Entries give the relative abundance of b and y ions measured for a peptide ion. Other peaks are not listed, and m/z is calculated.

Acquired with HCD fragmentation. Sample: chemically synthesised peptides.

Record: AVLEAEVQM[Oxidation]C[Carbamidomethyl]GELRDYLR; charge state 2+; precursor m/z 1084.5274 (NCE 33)
171.113 19 b2
175.119 64 y1
284.197 17 b3
288.203 5 y2
413.239 16 b4
451.266 100 y3
484.277 12 b5
566.293 14 y4
591.290 5 y9^2+
613.319 27 b6
712.388 14 b7
778.371 15 y12^2+
835.478 20 y6
840.446 4 b8
878.411 21 y14^2+
999.475 3 y16^2+
1021.543 8 y8
1181.573 7 y9
1204.534 3 b11
1717.788 10 b15

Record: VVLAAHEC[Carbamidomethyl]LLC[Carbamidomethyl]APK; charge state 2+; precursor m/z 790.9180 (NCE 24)
147.113 3 y1
199.144 26 b2
244.166 64 y2
312.228 21 b3
315.203 18 y3
383.265 17 b4
440.721 2 b8^2+
454.302 12 b5
475.233 18 y4
553.805 2 b10^2+
564.270 31 y9^2+
588.317 10 y5
591.361 17 b6
599.789 24 y10^2+
633.820 2 b11^2+
635.308 40 y11^2+
669.339 1 b12^2+
691.850 100 y12^2+
701.401 4 y6
717.865 1 b13^2+
720.404 15 b7
741.384 16 y13^2+
861.432 19 y7
880.435 7 b8
990.475 32 y8
993.519 12 b9
1106.603 17 b10
1127.534 52 y9
1198.571 34 y10
1266.633 17 b11
1269.608 21 y11
1337.670 37 b12
1382.692 12 y12

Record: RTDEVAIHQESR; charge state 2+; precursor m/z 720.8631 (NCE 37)
175.119 48 y1
262.151 100 y2
373.183 75 b3
461.741 33 b8^2+
470.254 15 y8^2+
502.226 26 b4
525.770 19 b9^2+
590.291 15 b10^2+
656.311 26 y5
672.331 26 b6
769.395 22 y6
785.415 40 b7
840.432 23 y7
922.474 17 b8
939.501 27 y8
1050.533 17 b9
1068.543 49 y9
1183.570 21 y10
1284.618 24 y11

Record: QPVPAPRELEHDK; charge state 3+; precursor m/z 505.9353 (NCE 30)
147.113 12 y1
226.119 1 b2
262.140 9 y2
325.187 1 b3
399.199 5 y3
512.265 20 y8^2+
547.783 13 y9^2+
596.309 100 y10^2+
645.844 18 y11^2+
685.347 10 b12^2+

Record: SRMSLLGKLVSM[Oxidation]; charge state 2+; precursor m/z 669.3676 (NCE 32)
166.053 100 y1
253.085 98 y2
352.154 21 y3
437.252 10 b8^2+
493.794 60 b9^2+
543.329 48 b10^2+
575.297 13 b5
650.354 10 y6
688.381 65 b6
745.403 33 b7
763.438 12 y7
873.497 56 b8
986.582 38 b9
1085.650 37 b10

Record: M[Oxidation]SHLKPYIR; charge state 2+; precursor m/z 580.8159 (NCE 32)
175.119 49 y1
235.075 5 b2
288.203 20 y2
372.134 30 b3
451.266 3 y3
463.782 93 y7^2+
485.218 22 b4
507.298 24 y8^2+
548.319 100 y4
613.313 11 b5
676.414 79 y5
789.498 49 y6
926.557 12 y7
986.513 3 b8
1013.589 3 y8

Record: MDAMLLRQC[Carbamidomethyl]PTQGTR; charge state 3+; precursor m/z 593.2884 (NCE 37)
175.119 47 y1
247.075 55 b2
318.112 35 b3
461.247 12 y4
552.272 10 y9^2+
608.814 35 y10^2+
659.347 33 y6
665.356 56 y11^2+
730.877 28 y12^2+
766.395 100 y13^2+
819.378 13 y7
823.909 85 y14^2+
947.436 19 y8

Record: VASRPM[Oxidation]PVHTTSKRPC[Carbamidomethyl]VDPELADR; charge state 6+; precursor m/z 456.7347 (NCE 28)
171.113 13 b2
175.119 29 y1
181.095 4 y3^2+
207.627 1 b4^2+
237.637 9 y4^2+
290.146 24 y2
329.671 2 b6^2+
350.685 1 y6^2+
361.183 100 y3
457.733 6 y8^2+
474.267 67 y4
496.261 4 b9^2+
546.785 2 b10^2+
603.310 5 y5
607.979 3 b16^3+
641.001 10 b17^3+
658.334 16 b6
679.344 82 b18^3+
711.695 11 b19^3+
754.709 6 b20^3+
755.387 5 b7
854.455 2 b8

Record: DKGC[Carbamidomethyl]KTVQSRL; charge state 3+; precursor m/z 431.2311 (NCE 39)
132.102 10 y1
244.129 7 b2
288.203 5 y2
301.151 3 b3
345.666 2 b6^2+
375.235 39 y3
416.256 14 y7^2+
459.229 7 b8^2+
461.181 7 b4
496.271 6 y8^2+
503.294 100 y4
524.782 16 y9^2+
589.276 5 b5
602.362 72 y5
690.324 2 b6
703.410 80 y6
831.505 29 y7

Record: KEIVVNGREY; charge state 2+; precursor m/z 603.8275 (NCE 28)
182.081 5 y1
258.145 13 b2
371.229 25 b3
470.297 19 b4
513.291 3 b9^2+
524.246 11 y4
569.366 8 b5
638.289 42 y5
737.358 83 y6
836.426 82 y7
949.510 100 y8
1078.553 80 y9

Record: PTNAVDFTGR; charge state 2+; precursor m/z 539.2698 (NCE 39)
175.119 100 y1
199.108 41 b2
313.151 18 b3
333.188 11 y3
384.188 17 b4
480.257 46 y4
595.283 34 y5
694.352 29 y6
765.389 22 y7
879.432 34 y8
980.480 39 y9

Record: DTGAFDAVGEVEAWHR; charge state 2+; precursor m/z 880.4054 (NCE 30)
175.119 12 y1
217.082 4 b2
274.103 18 b3
312.178 13 y2
345.140 29 b4
492.209 12 b5
498.257 10 y3
541.773 2 y9^2+
569.294 15 y4
577.291 3 y10^2+
607.236 7 b6
634.805 2 y11^2+
678.273 18 b7
698.337 16 y5
708.339 6 y12^2+
743.857 2 y13^2+
772.368 4 y14^2+
777.341 8 b8
797.405 17 y6
822.892 3 y15^2+
834.363 2 b9
926.448 11 y7
963.405 2 b10
983.469 100 y8
1082.538 32 y9
1153.575 23 y10
1191.516 1 b12
1268.602 24 y11
1415.670 12 y12

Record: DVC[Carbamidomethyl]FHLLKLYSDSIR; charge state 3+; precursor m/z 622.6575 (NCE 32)
175.119 11 y1
215.103 21 b2
288.203 1 y2
370.682 3 y6^2+
375.133 15 b3
375.235 28 y3
427.224 1 y7^2+
490.262 14 y4
491.272 20 y8^2+
507.266 2 b8^2+
522.202 1 b4
547.814 6 y9^2+
563.807 10 b9^2+
577.294 74 y5
645.339 3 b10^2+
659.261 15 b5
672.885 38 y11^2+
740.357 100 y6
746.420 25 y12^2+
772.345 23 b6
826.435 88 y13^2+
853.441 57 y7
885.429 30 b7
981.536 21 y8
1013.524 8 b8
1094.620 20 y9
1126.608 2 b9
1207.704 11 y10